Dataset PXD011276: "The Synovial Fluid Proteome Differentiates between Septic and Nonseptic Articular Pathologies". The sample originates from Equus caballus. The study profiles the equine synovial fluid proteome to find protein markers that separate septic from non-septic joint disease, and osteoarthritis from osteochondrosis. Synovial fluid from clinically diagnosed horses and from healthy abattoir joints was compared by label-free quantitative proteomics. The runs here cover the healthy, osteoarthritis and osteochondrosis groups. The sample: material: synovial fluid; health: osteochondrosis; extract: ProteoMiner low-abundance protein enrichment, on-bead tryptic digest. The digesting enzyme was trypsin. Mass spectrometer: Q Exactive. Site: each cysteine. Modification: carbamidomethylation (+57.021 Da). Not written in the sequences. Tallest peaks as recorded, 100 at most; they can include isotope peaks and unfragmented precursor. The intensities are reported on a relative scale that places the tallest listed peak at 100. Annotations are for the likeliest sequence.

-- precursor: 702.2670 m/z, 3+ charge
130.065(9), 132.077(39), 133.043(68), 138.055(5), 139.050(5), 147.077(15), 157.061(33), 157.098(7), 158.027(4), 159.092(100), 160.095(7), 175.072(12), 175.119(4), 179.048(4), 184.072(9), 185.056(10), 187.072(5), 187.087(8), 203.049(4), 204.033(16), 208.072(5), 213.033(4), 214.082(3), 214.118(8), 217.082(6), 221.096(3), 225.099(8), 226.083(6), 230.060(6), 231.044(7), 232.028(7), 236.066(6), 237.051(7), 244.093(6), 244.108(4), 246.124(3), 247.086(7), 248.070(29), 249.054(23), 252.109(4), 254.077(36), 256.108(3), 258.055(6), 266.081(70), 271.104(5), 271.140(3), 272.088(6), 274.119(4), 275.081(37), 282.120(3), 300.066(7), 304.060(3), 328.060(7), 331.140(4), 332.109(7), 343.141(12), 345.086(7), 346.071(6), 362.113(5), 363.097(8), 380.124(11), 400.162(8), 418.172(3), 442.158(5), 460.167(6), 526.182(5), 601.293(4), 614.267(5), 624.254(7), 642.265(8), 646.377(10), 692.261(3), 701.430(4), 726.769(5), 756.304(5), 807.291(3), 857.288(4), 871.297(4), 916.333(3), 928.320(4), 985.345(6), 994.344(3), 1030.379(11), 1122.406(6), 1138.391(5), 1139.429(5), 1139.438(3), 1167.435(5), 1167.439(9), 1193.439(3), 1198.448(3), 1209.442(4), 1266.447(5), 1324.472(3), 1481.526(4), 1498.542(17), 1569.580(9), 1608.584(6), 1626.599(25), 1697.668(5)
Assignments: 266.081 (y2 +CS), 380.124 (y3 +N), 175.072 (b2 +SS), 418.172 (b4 +WG), 642.265 (b6 +SH), 756.304 (b7 +N), 916.333 (b8 +C), 1030.379 (b9 +N), 1167.439 (b10 +H), 692.261 (b12^2 +SE), 1498.542 (b13 +D), 1569.580 (b14 +A), 1626.599 (b15 +G), 248.070 (y2-H2O), 362.113 (y3-H2O), 363.097 (y3-NH3), 157.061 (b2-H2O), 343.141 (b3-H2O), 400.162 (b4-H2O), 624.254 (b6-H2O), 1481.526 (b13-NH3), 1608.584 (b15-H2O), 147.077 (a2), 614.267 (a6), 1139.438 (a10), 157.098 (int. GV), 187.072 (int. DA), 214.118 (int. VN), 217.082 (int. SE), 225.099 (int. SH), 244.093 (int. DAG), 244.108 (int. WG), 246.124 (int. SW-CO), 247.086 (int. NC-CO), 252.109 (int. HN), 256.108 (int. SW-H2O), 271.140 (int. GVN), 274.119 (int. SW), 275.081 (int. NC), 282.120 (int. GSH), 331.140 (int. SWG), 332.109 (int. SED), 526.182 (int. HNCN), 133.043 (imm C(cam)), 159.092 (imm W), 160.095 (imm W isotope)
Peptide: SSWGSHNCNHSEDAGVNCS
How sure: 99%
Mods: only the fixed ones
Formula: C81H117N29O34S2
Calculated mass: 2103.7759 Da
Mass error: +1.5 ppm
Protein: Macrophage receptor with collagenous structure (MARCO, A0A3Q2I6Q7)
Organism: Equus caballus